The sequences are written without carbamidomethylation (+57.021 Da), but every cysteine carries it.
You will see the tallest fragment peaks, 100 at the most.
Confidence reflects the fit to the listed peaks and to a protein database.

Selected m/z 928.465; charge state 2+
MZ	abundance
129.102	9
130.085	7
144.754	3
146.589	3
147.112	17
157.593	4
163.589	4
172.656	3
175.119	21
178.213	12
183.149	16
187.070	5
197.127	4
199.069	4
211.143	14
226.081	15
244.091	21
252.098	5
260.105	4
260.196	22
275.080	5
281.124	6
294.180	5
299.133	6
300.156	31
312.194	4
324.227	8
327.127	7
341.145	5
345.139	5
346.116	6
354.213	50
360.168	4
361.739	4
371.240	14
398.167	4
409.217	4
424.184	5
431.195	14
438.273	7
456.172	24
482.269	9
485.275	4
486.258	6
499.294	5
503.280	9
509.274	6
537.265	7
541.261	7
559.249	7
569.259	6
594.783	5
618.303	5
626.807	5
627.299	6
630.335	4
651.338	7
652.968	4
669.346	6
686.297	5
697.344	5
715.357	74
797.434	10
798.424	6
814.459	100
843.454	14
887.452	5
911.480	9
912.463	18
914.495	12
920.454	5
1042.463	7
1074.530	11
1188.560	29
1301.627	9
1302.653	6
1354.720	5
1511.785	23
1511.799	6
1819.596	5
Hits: {"ENTPLLNCAKPDQDIK": "99%"}
Modifications: only the fixed ones
Explained intensity: 43%
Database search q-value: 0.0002
Residues the ladder does not order: E1-N2, P4-L5, Q13-D14
Matched peaks: y1-18 = 129.102, y1-17 = 130.085, y1 = 147.112, b2-18 = 226.081, b2 = 244.091, y2 = 260.196, internal-PLL = 324.227, b3-18 = 327.127, internal-PDQ = 341.145, b3 = 345.139, internal-NCA = 346.116, internal-CAK = 360.168, b4-18 = 424.184, internal-PLLN = 438.273, internal-PDQD = 456.172, y4-18 = 485.275, y4-17 = 486.258, y4 = 503.280, b5-18 = 537.265, y10^2 = 594.783, y5 = 618.303, y11^2 = 651.338, y6-18 = 697.344, y6 = 715.357, y7 = 843.454, y8 = 914.495, y9 = 1074.530, y10 = 1188.560, y11 = 1301.627, y13 = 1511.785

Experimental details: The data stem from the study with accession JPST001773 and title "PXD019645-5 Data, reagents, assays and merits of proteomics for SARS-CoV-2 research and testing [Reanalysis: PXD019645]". Digest: trypsin. Analysis was carried out on Orbitrap Fusion Lumos.